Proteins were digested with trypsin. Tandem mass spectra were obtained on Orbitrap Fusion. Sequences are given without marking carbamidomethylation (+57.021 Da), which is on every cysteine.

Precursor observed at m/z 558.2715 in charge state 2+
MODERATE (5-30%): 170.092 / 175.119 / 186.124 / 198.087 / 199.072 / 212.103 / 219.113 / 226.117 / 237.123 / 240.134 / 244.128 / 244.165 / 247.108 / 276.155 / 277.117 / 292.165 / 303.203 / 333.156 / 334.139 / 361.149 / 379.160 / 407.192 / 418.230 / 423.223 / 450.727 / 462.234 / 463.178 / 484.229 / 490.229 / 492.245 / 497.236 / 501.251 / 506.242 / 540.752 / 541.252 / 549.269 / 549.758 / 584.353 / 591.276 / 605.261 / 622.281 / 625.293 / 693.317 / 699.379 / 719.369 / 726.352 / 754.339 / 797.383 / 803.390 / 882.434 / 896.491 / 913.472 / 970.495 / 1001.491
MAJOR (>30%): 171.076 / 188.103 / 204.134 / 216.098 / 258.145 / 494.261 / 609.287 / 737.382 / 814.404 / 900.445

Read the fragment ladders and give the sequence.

The precursor at m/z 558.2715 with charge 2+ has a neutral mass of 1114.528 Da.

Starting from water plus a proton (19.018), the y series reads from the C-terminus:
y2 276.155: +257.137 = a mass that would fit E + K, or R + T
y3 423.223: +147.068 = F
y4 494.261: +71.038 = A
y5 609.287: +115.026 = D
y6 737.382: +128.095 = K
y7 900.445: +163.063 = Y
y8 1001.491: +101.046 = T
From the final y ion to the full peptide (MH+): 114.04 = N

Start at 1.007 (a proton) and follow the b series from the N-terminus:
b2 216.098: +215.091 = a mass that would fit N + T, or Q + S
b3 379.160: +163.062 = Y
b5 622.281: +243.121 = a mass that would fit D + K, or R + S
b6 693.317: +71.036 = A
Gap between the last b ion and the whole peptide (MH+, less water): 404.21 = a gap of unknown composition

What the steps support is NTYKDAF[gap 257.137]; they leave the rest open.

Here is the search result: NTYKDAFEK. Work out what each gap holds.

257.137: EK, 257.138 by calculation
Calculated mass 1114.529 Da; observed 1114.528 Da.

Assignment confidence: 0.99
Matched peaks: 276.155 -> y2 | 423.223 -> y3 | 494.261 -> y4 | 609.287 -> y5 | 737.382 -> y6 | 900.445 -> y7 | 450.727 -> y7++ | 1001.491 -> y8 | 501.251 -> y8++ | 216.098 -> b2 | 379.160 -> b3 | 622.281 -> b5 | 693.317 -> b6 | 258.145 -> y2-H2O | 591.276 -> y5-H2O | 719.369 -> y6-H2O | 882.434 -> y7-H2O | 492.245 -> y8-H2O++ | 198.087 -> b2-H2O | 199.072 -> b2-NH3 | 361.149 -> b3-H2O | 490.229 -> b4-NH3 | 605.261 -> b5-NH3 | 188.103 -> a2 | 549.269 -> p-H2O++ | 549.758 -> p-NH3++ | 219.113 -> AF internal | 244.128 -> KD internal | 277.117 -> FE internal | 292.165 -> YK internal | 334.139 -> DAF internal | 407.192 -> YKD internal | 462.234 -> KDAF internal
Looks chimeric with: RNVTIDDVGK, 2+, precursor 558.80. Ions: 204.134 -> y2 | 303.203 -> y3 | 418.230 -> y4 | 584.353 -> b5 | 699.379 -> b6 | 814.404 -> b7 | 913.472 -> b8 | 970.495 -> b9